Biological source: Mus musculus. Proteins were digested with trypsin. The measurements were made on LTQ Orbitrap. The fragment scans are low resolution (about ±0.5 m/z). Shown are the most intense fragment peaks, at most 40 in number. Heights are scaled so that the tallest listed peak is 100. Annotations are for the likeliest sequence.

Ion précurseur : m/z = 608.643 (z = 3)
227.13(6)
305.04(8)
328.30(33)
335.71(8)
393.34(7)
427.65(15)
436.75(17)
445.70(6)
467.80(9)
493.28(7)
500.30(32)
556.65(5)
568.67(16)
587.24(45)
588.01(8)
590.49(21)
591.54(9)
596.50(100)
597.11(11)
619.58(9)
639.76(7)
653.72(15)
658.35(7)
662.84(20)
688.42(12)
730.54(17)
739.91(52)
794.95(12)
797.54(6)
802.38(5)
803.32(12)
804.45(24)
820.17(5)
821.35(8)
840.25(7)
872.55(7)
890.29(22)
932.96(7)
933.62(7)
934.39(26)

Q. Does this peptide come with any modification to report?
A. Yes. Modification entry: a heavy SILAC label on K5 and a heavy SILAC label on R16.

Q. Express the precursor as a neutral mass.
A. It is 1822.907 Da, since (m/z − 1.00728) × 3 gives that value.

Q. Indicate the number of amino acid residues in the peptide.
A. 16 amino acid residues.

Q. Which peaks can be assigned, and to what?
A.
y2	328.30
y8-H2O²⁺	436.75
y8²⁺	445.70
b8²⁺	467.80
y4	500.30
b10²⁺	568.67
y5	587.24
b11²⁺	619.58
b12-H2O²⁺	653.72
b12²⁺	662.84
y6	688.42
b14-H2O²⁺	739.91
y7	803.32
y14²⁺ or b7-NH3	804.45
b7	821.35
y8	890.29
b8	934.39

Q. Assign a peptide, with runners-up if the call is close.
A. TDLEK(+6.02)DIISDTSGDFR(+6.02) [confident]